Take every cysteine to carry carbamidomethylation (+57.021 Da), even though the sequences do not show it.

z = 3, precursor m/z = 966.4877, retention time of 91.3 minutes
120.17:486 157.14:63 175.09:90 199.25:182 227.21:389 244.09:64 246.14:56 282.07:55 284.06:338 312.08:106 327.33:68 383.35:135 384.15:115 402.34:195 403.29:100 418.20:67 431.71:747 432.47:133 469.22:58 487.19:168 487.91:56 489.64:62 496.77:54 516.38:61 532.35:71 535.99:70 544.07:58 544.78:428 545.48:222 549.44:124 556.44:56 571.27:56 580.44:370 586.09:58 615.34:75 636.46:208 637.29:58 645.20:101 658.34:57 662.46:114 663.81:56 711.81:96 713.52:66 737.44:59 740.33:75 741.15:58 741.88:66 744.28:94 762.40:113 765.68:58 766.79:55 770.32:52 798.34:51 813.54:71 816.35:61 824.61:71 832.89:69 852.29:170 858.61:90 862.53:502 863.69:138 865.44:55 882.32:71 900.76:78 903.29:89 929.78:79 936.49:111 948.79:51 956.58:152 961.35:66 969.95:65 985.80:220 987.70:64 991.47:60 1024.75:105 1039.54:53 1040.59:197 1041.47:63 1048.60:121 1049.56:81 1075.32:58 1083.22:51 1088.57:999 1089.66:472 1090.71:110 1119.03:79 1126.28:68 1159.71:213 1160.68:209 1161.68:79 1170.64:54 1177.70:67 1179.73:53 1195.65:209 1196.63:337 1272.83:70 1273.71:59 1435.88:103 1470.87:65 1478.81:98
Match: (+43.01)-LSTGFIKEEFPEGFIAPEPEGPVAHR
Reliability: 80%
Observed mass: 2896.441 Da
Explained peaks: 1088.57 [y10] | 431.71 [y8^2] | 862.53 [y8] | 120.17 [imm F] | 1089.66 [y10 iso1] | 544.78 [y10^2] | 580.44 [y11^2] | 1159.71 [y11] | 1195.65 [b10] | 636.46 [y6] | 402.34 [b4] | 852.29 [y16^2] | 863.69 [y8 iso1] | 383.35 [y3] | 549.44 [b5] | 1048.60 [b9] | 662.46 [b6] | 1478.81 [b13] | 175.09 [y1] | 1049.56 [b9 iso1] | 813.54 [b14^2] | 1272.83 [y12] | 327.33 [b3-H2O] | 1177.70 [b10-H2O] | 244.09 [b2] | 157.14 [b1] | 1273.71 [y12 iso1] | 637.29 [y6 iso1]

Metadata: Sample: Methylorubrum extorquens PA1. Experimental condition: strain: PA1; material: bacterial cells. The sample was digested using trypsin. The peptide ions were fragmented by HCD; the mass spectrometer was Orbitrap Fusion. Fragment tolerance: 0.5 m/z.